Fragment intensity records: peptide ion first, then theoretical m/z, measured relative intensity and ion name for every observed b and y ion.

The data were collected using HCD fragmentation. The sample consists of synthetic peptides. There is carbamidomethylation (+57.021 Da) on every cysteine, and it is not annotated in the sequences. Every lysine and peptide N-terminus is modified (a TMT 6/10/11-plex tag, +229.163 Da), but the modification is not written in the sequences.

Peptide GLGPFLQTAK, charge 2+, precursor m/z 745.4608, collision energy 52
287.192	100	b1
376.276	32	y1
400.276	37	b2
447.313	13	y2
457.297	49	b3
548.361	9	y3
554.350	6	b4
676.419	3	y4
701.418	17	b5
789.503	2	y5
814.502	4	b6

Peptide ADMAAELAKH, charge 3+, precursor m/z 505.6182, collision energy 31
156.077	72	y1
257.171	17	y2^2
292.690	24	y3^2
301.207	2	b1
349.232	31	y4^2
413.753	7	y5^2
416.234	13	b2
449.271	4	y6^2
484.790	2	y7^2
513.335	41	y2
547.275	14	b3
550.310	3	y8^2
584.372	39	y3
618.312	35	b4
680.389	100	b9^2
689.349	37	b5
697.456	13	y4
818.392	54	b6
826.498	5	y5
897.536	2	y6
931.476	7	b7
1002.513	4	b8

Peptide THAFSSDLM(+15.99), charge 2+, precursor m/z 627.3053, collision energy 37
166.053	100	y1
279.137	20	y2
331.218	17	b1
343.695	18	b4^2
387.211	15	b5^2
430.727	5	b6^2
468.277	55	b2
488.240	68	b7^2
539.314	81	b3
686.382	34	b4
773.414	12	b5
860.446	6	b6
975.473	97	b7
1088.557	5	b8

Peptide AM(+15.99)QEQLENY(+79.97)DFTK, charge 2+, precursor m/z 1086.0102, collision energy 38
301.207	68	b1
376.276	90	y1
448.243	14	b2
477.323	44	y2
576.301	8	b3
624.392	100	y3
705.344	14	b4
739.419	21	y4
833.402	13	b5
946.487	8	b6
982.448	11	y5
1075.529	5	b7
1096.491	16	y6
1225.534	5	y7
1338.618	10	y8

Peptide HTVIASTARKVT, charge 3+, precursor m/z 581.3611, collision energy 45
110.071	68	H immonium
120.066	13	y1
184.118	10	b1^2
234.642	14	b2^2
284.176	24	b3^2
340.718	12	b4^2
367.229	78	b1
376.237	15	b5^2
402.269	7	y5^2
468.277	85	b2
496.309	7	y7^2
567.345	100	b3
576.392	26	y3
583.846	13	b9^2
588.369	10	y9^2
637.903	16	y10^2
680.429	28	b4
688.427	25	y11^2
751.466	15	b5
762.475	8	b10^2
991.610	13	y7
1062.647	22	y8
1175.731	23	y9
1274.799	19	y10
1375.847	18	y11

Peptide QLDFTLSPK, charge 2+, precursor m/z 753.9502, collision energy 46
358.229	89	b1
376.276	37	y1
471.313	21	b2
473.328	75	y2
560.361	19	y3
586.340	100	b3
673.445	4	y4
733.408	22	b4
774.492	2	y5
834.456	17	b5
921.561	3	y6
947.540	4	b6
1034.572	2	b7

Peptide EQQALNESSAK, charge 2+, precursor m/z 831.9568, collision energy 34
359.213	100	b1
376.276	73	y1
447.313	38	y2
487.271	63	b2
534.345	38	y3
615.330	84	b3
621.377	86	y4
686.367	81	b4
750.419	33	y5
799.451	70	b5
864.462	85	y6
913.494	38	b6
977.547	71	y7
1042.537	67	b7
1048.584	69	y8
1129.569	38	b8
1176.642	43	y9
1287.638	37	b10
1304.701	27	y10

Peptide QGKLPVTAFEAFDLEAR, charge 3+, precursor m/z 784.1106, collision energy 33
120.081	11	F immonium
175.119	34	y1
246.156	73	y2
358.229	26	b1
386.758	49	b3^2
443.300	97	b4^2
488.283	92	y4
541.360	95	b6^2
591.884	67	b7^2
627.403	69	b8^2
700.937	37	b9^2
750.378	8	y6
765.458	84	b10^2
800.977	54	b11^2
821.415	34	y7
932.024	100	b13^2
950.458	28	y8
997.051	11	y16^2
1053.088	11	b15^2
1168.563	41	y10
1269.611	40	y11
1465.732	47	y13

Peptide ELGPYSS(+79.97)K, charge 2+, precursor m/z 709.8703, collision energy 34
359.213	100	b1
376.276	46	y1
472.297	54	b2
529.318	44	b3
789.434	17	b5
876.466	6	b6

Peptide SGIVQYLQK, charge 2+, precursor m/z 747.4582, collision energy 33
317.202	28	b1
374.224	35	b2
376.276	69	y1
487.308	100	b3
504.334	62	y2
586.376	75	b4
617.418	60	y3
714.435	80	b5
780.482	63	y4
877.498	60	b6
908.540	64	y5
990.582	48	b7
1007.609	71	y6
1118.641	27	b8
1120.693	8	y7
1177.714	28	y8